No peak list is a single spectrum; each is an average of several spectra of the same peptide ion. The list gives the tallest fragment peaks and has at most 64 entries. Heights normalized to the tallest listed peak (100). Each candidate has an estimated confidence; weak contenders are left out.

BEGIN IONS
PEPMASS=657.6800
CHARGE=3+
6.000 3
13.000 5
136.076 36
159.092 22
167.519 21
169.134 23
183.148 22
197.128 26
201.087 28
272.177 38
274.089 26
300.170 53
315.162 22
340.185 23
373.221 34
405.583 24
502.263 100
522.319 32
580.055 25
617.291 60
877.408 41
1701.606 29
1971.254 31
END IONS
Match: WLLTQPEILM[Oxidation]LDEPTR (confidence 90%)
Elemental formula: C89H143N21O27S | Order taken from the database: W1-L2, L3-L9, M10-L11, P14-R16
Ions assigned:
159.092 → imm(W)
272.177 → a2
300.170 → b2
340.185 → internal-PEI
373.221 → y3
502.263 → y4
617.291 → y5
877.408 → y7

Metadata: organism=Escherichia coli. Fragmentation was carried out by HCD.